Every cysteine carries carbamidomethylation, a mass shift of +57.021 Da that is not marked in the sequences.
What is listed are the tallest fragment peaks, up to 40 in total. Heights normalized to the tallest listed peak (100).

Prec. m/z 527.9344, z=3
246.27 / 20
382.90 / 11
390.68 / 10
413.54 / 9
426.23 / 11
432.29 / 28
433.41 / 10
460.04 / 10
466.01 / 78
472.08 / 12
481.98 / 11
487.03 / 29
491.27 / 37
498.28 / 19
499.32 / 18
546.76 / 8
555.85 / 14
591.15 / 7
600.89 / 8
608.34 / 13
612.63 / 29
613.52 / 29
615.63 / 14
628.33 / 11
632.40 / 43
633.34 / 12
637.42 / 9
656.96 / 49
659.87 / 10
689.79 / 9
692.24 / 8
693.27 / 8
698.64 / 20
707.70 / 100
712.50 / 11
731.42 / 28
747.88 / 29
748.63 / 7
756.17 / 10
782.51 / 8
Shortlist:
1. APTSDEIHVTVGEAR 0.99
Formula: C66H108N20O25
Calculated mass: 1580.7794 Da
Error: +1.2 ppm
Backbone bonds with an ion: 10 of 14
Source protein: Protein kinase C gamma type (PRKCG, P05128)
Location: 152-166
Organism: Bos taurus
Stretches of unproven order: I7-H8, T10-V11, G12-E13, A14-R15
Peak identities: y2 at 246.27 | y4 at 432.29 | y4 iso1 at 433.41 | y9++ at 491.27 | y10++ at 555.85 | y11++ at 613.52 | y6 at 632.40 | y6 iso1 at 633.34 | y12++ at 656.96 | b13-H2O++ at 659.87 | y13++ at 707.70 | y7 at 731.42 | y14++ at 756.17

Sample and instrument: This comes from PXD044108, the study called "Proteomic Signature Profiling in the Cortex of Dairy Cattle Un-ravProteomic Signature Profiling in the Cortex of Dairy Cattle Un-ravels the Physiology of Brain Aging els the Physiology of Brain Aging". The sample was sourced from Bos taurus. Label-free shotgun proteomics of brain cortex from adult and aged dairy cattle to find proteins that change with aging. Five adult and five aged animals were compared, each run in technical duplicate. Sample conditions: material: brain cortex; health: healthy; treatment: aged (16-24 years). Proteins were proteolysed with trypsin. Which instrument and fragmentation? LTQ Orbitrap and CID. Fragment m/z values are accurate only to about 0.5.